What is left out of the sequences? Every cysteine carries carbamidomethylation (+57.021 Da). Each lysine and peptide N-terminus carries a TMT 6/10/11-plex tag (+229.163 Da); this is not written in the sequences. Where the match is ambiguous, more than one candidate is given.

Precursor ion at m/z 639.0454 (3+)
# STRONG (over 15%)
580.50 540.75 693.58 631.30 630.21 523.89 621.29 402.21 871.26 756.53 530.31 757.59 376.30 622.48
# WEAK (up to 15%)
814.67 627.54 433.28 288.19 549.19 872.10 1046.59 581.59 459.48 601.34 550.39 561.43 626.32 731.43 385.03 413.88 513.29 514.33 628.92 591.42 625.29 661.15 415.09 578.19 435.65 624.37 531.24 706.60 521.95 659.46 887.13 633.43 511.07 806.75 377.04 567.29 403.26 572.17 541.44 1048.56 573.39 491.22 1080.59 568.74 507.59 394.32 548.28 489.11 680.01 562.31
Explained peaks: 288.19 = y2, 402.21 = y3, 530.31 = y4, 756.53 = y6, 1046.59 = b7, 523.89 = b7++, 580.50 = b8++, 693.58 = b10++, 814.67 = b12++, 871.26 = b13++, 513.29 = y4-NH3, 626.32 = y5-NH3, 403.26 = y3 iso1, 531.24 = y4 iso1
Peptide call: ALEFLDQLLLQNIR [good, 90%]
Elemental formula: C85[13C]4H148N21[15N]O24 | Monoisotopic mass: 1914.1141 Da | Intensity explained: 41% | Bonds covered: 6 of 13 | Species: Homo sapiens | Residues the ladder does not order: A1-Q7

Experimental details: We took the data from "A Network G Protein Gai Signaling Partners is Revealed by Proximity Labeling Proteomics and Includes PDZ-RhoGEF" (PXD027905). Origin (species): Homo sapiens. Proteins were subjected to digestion with trypsin. Measured on Orbitrap Fusion (CID). Fragment tolerance: 0.5 m/z.